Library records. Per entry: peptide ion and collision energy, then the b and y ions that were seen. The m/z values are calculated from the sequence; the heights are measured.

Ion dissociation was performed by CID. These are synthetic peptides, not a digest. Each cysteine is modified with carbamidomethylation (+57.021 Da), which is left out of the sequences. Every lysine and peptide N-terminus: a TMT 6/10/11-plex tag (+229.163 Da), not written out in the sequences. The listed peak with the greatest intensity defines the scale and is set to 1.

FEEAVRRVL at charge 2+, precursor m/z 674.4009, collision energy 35
[231.170 0.02] [y_2]
[357.243 0.01] [y_6++]
[377.239 0.10] [b_1]
[387.271 0.16] [y_3]
[421.764 0.05] [y_7++]
[481.269 0.05] [b_6++]
[486.285 0.02] [y_8++]
[506.281 0.46] [b_2]
[543.373 0.19] [y_4]
[559.319 1.00] [b_7++]
[608.854 0.87] [b_8++]
[635.324 0.46] [b_3]
[642.441 0.16] [y_5]
[706.361 0.08] [b_4]
[713.478 0.32] [y_6]
[805.429 0.11] [b_5]
[842.521 0.26] [y_7]
[961.530 0.14] [b_6]
[971.563 0.04] [y_8]

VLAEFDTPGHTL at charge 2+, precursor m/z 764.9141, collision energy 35
[329.239 0.06] [b_1]
[370.208 0.05] [y_3]
[427.230 0.02] [y_4]
[442.323 0.06] [b_2]
[513.360 0.06] [b_3]
[524.283 0.38] [y_5]
[625.330 0.46] [y_6]
[642.402 0.20] [b_4]
[648.843 1.00] [b_10++]
[699.367 0.80] [b_11++]
[740.357 0.02] [y_7]
[789.471 0.08] [b_5]
[887.426 0.04] [y_8]
[904.498 1.00] [b_6]
[1005.545 0.87] [b_7]
[1016.468 0.02] [y_9]
[1087.505 0.02] [y_10]
[1102.598 0.01] [b_8]
[1159.620 0.23] [b_9]
[1200.589 0.04] [y_11]
[1296.679 0.01] [b_10]

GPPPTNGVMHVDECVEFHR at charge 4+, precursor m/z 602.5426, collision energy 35
[230.127 0.24] [y_3++]
[287.192 0.28] [b_1]
[312.178 0.03] [y_2]
[344.182 0.10] [y_5++]
[384.244 0.24] [b_2]
[424.198 0.17] [y_6++]
[443.200 0.17] [y_10+++]
[459.246 0.41] [y_3]
[486.880 0.10] [y_11+++]
[488.719 0.07] [y_7++]
[519.903 0.03] [y_12+++]
[538.910 0.17] [y_13+++]
[546.232 0.07] [y_8++]
[576.924 0.21] [y_14+++]
[578.350 0.07] [b_4]
[588.289 0.48] [y_4]
[595.767 0.07] [y_9++]
[642.958 0.03] [y_16+++]
[664.296 0.31] [y_10++]
[675.309 0.03] [y_17+++]
[679.398 0.14] [b_5]
[687.357 0.24] [y_5]
[707.660 0.14] [y_18+++]
[716.366 0.14] [b_12++]
[729.816 1.00] [y_11++]
[745.017 0.14] [b_18+++]
[779.350 0.21] [y_12++]
[780.888 0.28] [b_13++]
[807.861 0.59] [y_13++]
[847.388 0.17] [y_6]
[850.462 0.07] [b_7]
[860.903 0.24] [b_14++]
[864.883 0.62] [y_14++]
[910.437 0.07] [b_15++]
[915.406 0.10] [y_15++]
[949.530 0.03] [b_8]
[963.933 0.14] [y_16++]
[974.958 0.07] [b_16++]
[976.431 0.07] [y_7]
[1048.493 0.03] [b_17++]
[1091.458 0.07] [y_8]

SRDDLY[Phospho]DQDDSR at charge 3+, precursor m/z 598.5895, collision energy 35
[246.606 0.01] [y_4++]
[262.151 0.30] [y_2]
[294.669 0.06] [b_3++]
[317.202 0.01] [b_1]
[352.182 0.28] [b_4++]
[377.178 0.06] [y_3]
[408.724 0.03] [b_5++]
[492.205 0.01] [y_4]
[530.239 0.04] [b_6++]
[587.753 0.15] [b_7++]
[588.330 0.09] [b_3]
[620.263 0.08] [y_5]
[651.782 0.02] [b_8++]
[703.357 0.03] [b_4]
[709.295 0.17] [b_9++]
[735.290 0.02] [y_6]
[766.809 1.00] [b_10++]
[810.325 0.02] [b_11++]
[978.320 0.01] [y_7]
[1091.404 0.07] [y_8]
[1206.431 0.01] [y_9]